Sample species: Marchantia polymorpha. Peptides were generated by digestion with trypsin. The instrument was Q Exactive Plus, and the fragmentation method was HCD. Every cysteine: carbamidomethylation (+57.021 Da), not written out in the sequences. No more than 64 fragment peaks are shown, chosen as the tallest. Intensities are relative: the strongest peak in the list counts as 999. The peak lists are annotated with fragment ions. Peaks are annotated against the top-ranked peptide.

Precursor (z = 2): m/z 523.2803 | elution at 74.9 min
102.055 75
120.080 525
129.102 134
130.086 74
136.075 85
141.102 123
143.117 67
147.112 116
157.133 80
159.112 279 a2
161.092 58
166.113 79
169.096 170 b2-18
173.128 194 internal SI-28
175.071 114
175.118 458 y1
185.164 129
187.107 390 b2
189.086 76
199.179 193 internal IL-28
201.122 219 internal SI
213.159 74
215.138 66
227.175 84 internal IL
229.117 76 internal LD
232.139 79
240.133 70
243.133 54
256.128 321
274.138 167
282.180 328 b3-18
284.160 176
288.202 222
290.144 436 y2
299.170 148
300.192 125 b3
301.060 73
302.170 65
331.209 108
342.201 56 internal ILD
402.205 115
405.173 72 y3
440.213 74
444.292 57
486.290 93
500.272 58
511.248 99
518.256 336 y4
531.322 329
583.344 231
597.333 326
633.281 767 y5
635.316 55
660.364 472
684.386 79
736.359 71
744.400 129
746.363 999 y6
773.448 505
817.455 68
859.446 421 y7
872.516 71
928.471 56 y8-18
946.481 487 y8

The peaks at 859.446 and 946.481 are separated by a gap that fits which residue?
It works out to 87.035, which fits serine (S) (residue mass 87.032).

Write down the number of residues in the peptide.
9 residues.

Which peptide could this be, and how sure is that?
VSILDLDDR [confident]
Another precursor seems to contribute: SSVLESIVGR, 2+, precursor 523.80. Ions: 175.07 [b2] | 232.14 [y2] | 274.14 [b3] | 331.21 [y3] | 444.29 [y4] | 531.32 [y5] | 660.36 [y6] | 773.45 [y7] | 872.52 [y8]